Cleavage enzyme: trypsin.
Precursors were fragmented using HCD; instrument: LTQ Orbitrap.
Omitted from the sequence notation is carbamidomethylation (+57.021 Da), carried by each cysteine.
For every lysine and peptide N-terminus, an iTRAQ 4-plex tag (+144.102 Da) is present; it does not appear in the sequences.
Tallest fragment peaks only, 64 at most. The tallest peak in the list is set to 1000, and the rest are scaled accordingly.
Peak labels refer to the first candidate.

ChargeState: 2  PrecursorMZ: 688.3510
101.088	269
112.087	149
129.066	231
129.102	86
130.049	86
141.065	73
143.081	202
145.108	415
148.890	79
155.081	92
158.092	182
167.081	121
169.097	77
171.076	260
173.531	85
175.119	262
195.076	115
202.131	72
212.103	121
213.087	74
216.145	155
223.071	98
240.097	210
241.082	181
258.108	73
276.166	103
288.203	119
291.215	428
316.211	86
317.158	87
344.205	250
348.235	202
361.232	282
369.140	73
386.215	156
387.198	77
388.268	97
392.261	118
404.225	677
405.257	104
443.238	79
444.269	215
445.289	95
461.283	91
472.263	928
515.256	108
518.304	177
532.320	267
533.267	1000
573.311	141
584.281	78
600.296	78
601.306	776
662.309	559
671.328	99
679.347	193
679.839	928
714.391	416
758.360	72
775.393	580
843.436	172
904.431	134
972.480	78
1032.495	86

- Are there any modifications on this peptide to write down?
  No, none.

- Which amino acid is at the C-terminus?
  Arginine [R].

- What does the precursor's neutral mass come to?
  Computed: 1374.687 Da. Method: (m/z − 1.00728) × 2.

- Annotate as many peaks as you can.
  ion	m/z
R-NH3 immonium	112.087
intact tag	145.108
y1-NH3	158.092
y1	175.119
b1	216.145
int(QE-H2O)	240.097
int(QE)	258.108
y2	276.166
a2	316.211
b2	344.205
y3-H2O	386.215
y3-NH3	387.198
y3	404.225
a3	444.269
b3	472.263
y4-H2O	515.256
y4	533.267
a4	573.311
b4-NH3	584.281
b4	601.306
y5	662.309
precursor-H2O^2	679.347
precursor-NH3^2	679.839
b5	714.391
y6-NH3	758.360
y6	775.393
b6	843.436
y7	904.431
b7	972.480
y8	1032.495

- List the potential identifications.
  #1 AQQELEEQTR - very strong

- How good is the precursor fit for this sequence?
  The error is +1.0 ppm, given a calculated m/z of 688.3503.